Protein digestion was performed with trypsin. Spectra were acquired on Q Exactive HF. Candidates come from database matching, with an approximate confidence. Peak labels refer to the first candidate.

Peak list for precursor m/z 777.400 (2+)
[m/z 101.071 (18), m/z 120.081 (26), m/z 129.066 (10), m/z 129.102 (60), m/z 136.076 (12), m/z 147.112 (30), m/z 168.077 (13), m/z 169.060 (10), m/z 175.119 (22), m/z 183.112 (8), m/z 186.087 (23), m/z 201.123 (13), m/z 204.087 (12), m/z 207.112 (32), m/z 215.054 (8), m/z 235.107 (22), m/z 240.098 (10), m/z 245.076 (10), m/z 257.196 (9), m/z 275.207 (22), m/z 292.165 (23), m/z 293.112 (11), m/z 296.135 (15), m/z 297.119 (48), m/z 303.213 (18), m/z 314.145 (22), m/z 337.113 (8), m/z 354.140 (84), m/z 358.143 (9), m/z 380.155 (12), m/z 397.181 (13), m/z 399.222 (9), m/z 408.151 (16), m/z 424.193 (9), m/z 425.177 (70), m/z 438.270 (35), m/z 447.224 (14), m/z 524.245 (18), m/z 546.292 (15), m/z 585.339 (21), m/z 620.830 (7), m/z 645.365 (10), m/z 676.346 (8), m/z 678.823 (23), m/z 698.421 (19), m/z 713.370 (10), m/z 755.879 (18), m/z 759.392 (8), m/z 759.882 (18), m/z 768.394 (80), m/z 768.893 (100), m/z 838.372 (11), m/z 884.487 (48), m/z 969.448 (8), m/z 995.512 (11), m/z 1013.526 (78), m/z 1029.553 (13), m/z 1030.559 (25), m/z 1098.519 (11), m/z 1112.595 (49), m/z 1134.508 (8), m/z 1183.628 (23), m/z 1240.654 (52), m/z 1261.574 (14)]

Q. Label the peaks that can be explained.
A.
147.11,y(1)
275.21,y(2)
438.27,y(3)
585.34,y(4)
698.42,y(5)
884.49,y(7)
1013.53,y(8)
1112.60,y(9)
1183.63,y(10)
1240.65,y(11)
620.83,y(11)^2+
713.37,y(13)^2+
186.09,b(2)
314.15,b(3)
129.10,y(1)-H2O
257.20,y(2)-H2O
995.51,y(8)-H2O
676.35,y(12)-NH3^2+
168.08,b(2)-H2O
169.06,b(2)-NH3
296.14,b(3)-H2O
297.12,b(3)-NH3
354.14,b(4)-NH3
424.19,b(5)-H2O
425.18,b(5)-NH3
524.25,b(6)-NH3
838.37,b(9)-H2O
1098.52,b(11)-H2O
1261.57,b(12)-H2O
101.07,a(1)
768.39,prec-H2O^2+
768.89,prec-NH3^2+
129.07,int. GA
292.17,int. YK
447.22,int. GELF
120.08,imm(F)
136.08,imm(Y)

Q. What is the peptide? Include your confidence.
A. QGQGAVEGELFYKK
Conf.: high, 99%

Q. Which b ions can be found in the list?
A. b2 and b3.